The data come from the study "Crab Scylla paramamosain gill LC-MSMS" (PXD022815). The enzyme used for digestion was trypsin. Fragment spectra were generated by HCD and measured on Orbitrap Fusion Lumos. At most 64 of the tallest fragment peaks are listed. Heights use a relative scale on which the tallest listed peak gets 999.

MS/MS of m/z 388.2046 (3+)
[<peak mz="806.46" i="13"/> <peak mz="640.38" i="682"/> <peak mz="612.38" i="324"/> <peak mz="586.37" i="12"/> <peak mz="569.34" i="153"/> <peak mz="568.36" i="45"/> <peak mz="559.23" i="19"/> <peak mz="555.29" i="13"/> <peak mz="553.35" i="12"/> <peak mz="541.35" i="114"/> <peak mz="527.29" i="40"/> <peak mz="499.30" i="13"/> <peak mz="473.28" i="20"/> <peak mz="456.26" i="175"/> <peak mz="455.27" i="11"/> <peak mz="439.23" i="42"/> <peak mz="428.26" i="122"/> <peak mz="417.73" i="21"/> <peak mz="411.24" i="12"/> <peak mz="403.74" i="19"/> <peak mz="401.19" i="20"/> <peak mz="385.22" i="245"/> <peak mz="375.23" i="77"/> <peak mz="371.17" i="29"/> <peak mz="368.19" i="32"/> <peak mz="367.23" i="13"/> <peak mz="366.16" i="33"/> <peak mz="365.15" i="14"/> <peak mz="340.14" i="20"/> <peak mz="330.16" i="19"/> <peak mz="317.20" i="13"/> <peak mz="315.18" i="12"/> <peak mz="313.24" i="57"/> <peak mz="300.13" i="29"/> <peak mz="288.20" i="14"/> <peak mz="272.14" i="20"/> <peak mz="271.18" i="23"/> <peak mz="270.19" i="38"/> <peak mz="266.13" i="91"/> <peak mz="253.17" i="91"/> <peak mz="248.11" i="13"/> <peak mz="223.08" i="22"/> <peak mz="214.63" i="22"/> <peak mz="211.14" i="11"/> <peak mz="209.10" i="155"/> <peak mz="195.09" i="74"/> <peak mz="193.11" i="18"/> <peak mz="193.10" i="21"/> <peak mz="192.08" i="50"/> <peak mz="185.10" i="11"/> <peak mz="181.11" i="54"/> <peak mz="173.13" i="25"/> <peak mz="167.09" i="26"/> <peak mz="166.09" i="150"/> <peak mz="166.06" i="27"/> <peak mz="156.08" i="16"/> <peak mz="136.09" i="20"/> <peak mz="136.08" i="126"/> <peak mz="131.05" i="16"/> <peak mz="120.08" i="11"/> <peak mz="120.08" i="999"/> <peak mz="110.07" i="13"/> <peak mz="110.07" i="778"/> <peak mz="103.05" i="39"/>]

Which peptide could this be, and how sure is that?
IRDAIAHGYF
Match confidence: 0.99

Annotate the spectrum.
imm H at 110.07 | imm F at 120.08 | imm Y at 136.08 | y(1) at 166.09 | int(HG-CO) at 167.09 | int(AH-CO) at 181.11 | b(3)++ at 193.11 | int(HG) at 195.09 | int(AH) at 209.10 | b(2)-NH3 at 253.17 | int(AHG) at 266.13 | b(2) at 270.19 | int(RD) at 272.14 | b(3)-NH3 at 368.19 | b(3) at 385.22 | b(8)++ at 417.73 | a(4) at 428.26 | b(4)-NH3 at 439.23 | b(4) at 456.26 | a(5) at 541.35 | b(5) at 569.34 | a(6) at 612.38 | b(6) at 640.38

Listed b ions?
b2, b3, b4, b5, b6 and b8.

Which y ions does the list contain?
y1.